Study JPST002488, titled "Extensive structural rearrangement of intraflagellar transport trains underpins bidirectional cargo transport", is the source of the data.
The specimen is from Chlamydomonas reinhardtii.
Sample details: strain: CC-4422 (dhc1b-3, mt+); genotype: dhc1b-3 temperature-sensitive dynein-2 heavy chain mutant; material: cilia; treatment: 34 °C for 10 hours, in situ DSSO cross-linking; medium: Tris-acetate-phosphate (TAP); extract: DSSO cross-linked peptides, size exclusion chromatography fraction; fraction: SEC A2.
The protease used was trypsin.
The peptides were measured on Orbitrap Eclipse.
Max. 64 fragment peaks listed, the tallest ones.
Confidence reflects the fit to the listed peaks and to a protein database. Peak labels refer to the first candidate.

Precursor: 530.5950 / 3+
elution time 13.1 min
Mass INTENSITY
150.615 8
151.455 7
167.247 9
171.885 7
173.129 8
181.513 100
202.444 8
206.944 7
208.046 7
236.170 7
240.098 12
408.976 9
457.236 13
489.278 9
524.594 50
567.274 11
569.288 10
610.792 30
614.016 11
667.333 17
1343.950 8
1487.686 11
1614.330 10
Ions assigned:
ion	m/z
y4	489.28
y10^2	567.27
y11^2 +S	610.79
y12^2 +L	667.33
b4	457.24
b2-17	240.10
parent-18^3	524.59
Peptide matches:
* QQLSLEEGDTKGER: 0.90
Calculated monoisotopic mass: 1588.7693 Da | Mass error: -3.8 ppm | Share of listed intensity explained: 39% | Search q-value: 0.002 | Observed mass: 1588.763 Da